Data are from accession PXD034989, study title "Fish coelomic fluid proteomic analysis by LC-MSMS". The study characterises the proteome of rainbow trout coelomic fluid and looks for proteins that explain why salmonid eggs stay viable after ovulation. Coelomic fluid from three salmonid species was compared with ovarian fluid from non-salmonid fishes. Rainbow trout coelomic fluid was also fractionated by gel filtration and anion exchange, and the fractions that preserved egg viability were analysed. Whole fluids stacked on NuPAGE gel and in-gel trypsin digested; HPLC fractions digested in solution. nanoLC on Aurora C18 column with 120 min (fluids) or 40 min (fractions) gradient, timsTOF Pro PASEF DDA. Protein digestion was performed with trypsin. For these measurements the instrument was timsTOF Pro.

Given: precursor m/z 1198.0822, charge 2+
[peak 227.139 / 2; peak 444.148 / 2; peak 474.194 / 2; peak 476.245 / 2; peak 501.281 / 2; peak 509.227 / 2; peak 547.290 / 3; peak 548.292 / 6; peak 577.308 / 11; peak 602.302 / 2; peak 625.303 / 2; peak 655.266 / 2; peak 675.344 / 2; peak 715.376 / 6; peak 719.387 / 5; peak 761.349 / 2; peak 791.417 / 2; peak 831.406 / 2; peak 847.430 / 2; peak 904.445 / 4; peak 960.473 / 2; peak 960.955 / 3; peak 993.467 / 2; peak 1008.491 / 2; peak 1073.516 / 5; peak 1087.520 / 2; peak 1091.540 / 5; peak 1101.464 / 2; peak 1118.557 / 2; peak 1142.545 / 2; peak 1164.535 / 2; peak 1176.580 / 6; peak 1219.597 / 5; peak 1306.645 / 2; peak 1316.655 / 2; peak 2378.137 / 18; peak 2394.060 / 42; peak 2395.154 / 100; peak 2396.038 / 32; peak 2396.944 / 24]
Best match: SFQLASVDSGVGASANGGAAAGPFTR (good)
Elemental formula: C102H159N31O36 | Calculated monoisotopic mass: 2394.1564 Da | Precursor error: -2.7 ppm | Matched intensity: 17% | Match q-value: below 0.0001 | Neutral mass: 2394.150 Da
Annotation:
- 577.31: y5
- 715.38: b7-H2O
- 1176.58: y13
- 1091.54: b11
- 1073.52: b11-H2O
- 719.39: y7
- 1219.60: b13
- 547.29: b5
- 847.43: y9
- 960.47: y22 2+
- 1008.49: y23-NH3 2+
- 476.25: b4
- 1306.65: b14